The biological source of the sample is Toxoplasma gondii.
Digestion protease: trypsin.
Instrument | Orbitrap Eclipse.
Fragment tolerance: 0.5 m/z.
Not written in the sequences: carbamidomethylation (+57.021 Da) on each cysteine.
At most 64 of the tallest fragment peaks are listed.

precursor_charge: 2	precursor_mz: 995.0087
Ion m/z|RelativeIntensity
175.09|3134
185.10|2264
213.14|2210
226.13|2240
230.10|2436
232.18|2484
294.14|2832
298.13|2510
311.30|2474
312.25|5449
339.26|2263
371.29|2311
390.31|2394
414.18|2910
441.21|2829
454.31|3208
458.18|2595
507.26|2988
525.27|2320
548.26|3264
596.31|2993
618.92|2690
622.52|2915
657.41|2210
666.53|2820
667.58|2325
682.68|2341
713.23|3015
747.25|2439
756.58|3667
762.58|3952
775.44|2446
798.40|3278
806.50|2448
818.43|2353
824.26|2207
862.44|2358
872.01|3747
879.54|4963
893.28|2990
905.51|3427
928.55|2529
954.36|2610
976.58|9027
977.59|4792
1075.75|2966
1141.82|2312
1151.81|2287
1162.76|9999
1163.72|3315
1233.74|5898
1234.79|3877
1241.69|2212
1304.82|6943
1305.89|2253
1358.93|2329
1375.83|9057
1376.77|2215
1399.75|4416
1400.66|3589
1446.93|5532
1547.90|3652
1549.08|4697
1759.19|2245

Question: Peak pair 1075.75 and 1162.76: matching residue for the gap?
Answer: The residue mass of serine (S) is 87.03, which matches the gap of 87.01.

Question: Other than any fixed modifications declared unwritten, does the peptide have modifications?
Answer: The answer is no.

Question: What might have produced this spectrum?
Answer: ACPLTAAAASVASATAEASLR
Probability correct: 99%

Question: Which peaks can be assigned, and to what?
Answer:
- 175.09: y1
- 747.25: y7
- 818.43: y8
- 905.51: y9
- 976.58: y10
- 1075.75: y11
- 1162.76: y12
- 1233.74: y13
- 1304.82: y14
- 1375.83: y15
- 1446.93: y16
- 1547.90: y17
- 879.54: y19²⁺
- 232.18: b2
- 756.58: b8
- 1358.93: y15-NH3
- 311.30: b3-H2O
- 525.27: b5-H2O
- 596.31: b6-H2O
- 414.18: a4
- 657.41: a7
- 977.59: y10 iso1
- 1163.72: y12 iso1
- 1234.79: y13 iso1
- 1305.89: y14 iso1
- 1376.77: y15 iso1

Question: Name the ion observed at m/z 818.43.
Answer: m/z 818.43 = y8; the last 8 residues (ATAEASLR), charge 1+.